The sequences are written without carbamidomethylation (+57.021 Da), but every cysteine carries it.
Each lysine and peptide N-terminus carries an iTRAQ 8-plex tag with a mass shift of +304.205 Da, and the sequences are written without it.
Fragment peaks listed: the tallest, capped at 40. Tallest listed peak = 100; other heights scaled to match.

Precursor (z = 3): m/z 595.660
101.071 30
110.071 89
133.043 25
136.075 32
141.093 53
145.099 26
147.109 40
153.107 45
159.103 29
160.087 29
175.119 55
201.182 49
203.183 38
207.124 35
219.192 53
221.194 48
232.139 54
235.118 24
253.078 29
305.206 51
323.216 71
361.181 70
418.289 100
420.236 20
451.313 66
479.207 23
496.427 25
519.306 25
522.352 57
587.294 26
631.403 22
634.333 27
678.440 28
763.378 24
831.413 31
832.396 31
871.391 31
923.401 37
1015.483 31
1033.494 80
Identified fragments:
133.043 → imm. C(cam)
420.236 → b1
451.313 → y1
519.306 → b2
522.352 → y2
634.333 → b3
678.440 → y4
763.378 → b4
923.401 → b5
Leading candidate: DVDECLAGVAK (prob. 99%)
Mods: only the fixed ones | Theoretical neutral mass: 1783.9600 Da | Bonds covered: 8 of 10 | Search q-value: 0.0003 | Neutral mass: 1783.958 Da

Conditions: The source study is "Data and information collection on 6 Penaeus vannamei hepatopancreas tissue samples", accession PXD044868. Species of origin: Penaeus vannamei. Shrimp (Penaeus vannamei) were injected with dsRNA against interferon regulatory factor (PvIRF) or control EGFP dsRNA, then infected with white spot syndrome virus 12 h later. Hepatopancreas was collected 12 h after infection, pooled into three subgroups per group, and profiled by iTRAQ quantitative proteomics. Peptides were generated by digestion with trypsin. The mass spectrometer was Q Exactive HF.